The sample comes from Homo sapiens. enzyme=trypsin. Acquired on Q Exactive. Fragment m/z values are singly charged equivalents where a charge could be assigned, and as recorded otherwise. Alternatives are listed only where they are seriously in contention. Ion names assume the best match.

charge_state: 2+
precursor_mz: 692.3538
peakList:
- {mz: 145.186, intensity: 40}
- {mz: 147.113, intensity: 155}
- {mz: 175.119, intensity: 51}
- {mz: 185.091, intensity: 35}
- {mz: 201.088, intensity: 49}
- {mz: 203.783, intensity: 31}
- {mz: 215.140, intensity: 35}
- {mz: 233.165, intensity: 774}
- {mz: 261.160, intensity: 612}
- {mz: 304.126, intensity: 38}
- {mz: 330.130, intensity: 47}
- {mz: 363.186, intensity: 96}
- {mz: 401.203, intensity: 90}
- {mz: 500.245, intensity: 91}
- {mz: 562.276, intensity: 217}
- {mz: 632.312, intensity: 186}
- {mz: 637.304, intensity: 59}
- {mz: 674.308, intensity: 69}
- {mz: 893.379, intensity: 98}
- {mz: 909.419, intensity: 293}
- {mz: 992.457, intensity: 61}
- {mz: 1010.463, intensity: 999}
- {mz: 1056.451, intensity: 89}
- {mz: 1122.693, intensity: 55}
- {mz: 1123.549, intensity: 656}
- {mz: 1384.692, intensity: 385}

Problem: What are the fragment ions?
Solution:
  147.113 y1 +K
  363.186 y3 +SE
  500.245 y4 +H
  637.304 y5 +H
  909.419 y8 +GTN
  1010.463 y9 +T
  1123.549 y10 +I
  562.276 y10^2+
  261.160 b2 +FI
  992.457 y9-H2O
  233.165 a2
  215.140 int(IT)

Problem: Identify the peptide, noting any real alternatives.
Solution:
1. FIITGTNHHSEK, probability 99%

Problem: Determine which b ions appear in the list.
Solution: b2.

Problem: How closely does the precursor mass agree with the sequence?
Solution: The mass error is -0.9 ppm, as the calculated m/z is 692.3544.